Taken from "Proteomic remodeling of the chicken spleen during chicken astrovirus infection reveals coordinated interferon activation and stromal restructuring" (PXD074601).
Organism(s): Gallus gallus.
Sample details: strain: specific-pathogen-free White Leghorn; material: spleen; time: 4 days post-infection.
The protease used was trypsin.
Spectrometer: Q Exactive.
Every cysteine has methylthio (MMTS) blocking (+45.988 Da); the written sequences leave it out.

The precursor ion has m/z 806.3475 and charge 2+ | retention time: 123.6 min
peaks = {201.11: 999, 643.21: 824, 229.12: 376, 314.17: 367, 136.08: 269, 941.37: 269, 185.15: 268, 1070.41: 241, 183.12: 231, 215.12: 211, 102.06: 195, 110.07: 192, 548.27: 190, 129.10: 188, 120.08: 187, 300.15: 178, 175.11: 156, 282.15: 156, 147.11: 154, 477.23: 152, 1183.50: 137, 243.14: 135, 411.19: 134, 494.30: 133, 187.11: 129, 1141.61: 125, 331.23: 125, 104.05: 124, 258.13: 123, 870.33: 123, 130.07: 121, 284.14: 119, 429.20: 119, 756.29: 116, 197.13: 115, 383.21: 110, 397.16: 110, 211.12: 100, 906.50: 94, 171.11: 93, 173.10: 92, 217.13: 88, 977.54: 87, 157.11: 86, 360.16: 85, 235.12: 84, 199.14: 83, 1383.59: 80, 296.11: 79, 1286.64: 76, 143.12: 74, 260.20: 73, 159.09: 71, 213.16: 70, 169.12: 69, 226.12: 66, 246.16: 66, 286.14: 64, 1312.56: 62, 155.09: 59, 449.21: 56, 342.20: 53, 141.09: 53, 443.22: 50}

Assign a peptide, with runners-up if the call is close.
#1 EVAELEANLPCTCK (99%)

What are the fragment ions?
m/z 147.11: y1+
m/z 296.11: y2+
m/z 397.16: y3+
m/z 643.21: y5+
m/z 756.29: y6+
m/z 870.33: y7+
m/z 941.37: y8+
m/z 1070.41: y9+
m/z 1183.50: y10+
m/z 1312.56: y11+
m/z 1383.59: y12+
m/z 229.12: b2+
m/z 300.15: b3+
m/z 429.20: b4+
m/z 129.10: y1-H2O+
m/z 282.15: b3-H2O+
m/z 411.19: b4-H2O+
m/z 102.06: a1+
m/z 314.17: internal-AEL
m/z 443.22: internal-AELE

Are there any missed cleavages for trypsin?
None were missed.

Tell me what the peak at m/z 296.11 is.
That's y2+ at m/z 296.11, in other words the last 2 residues (CK), charge 1+.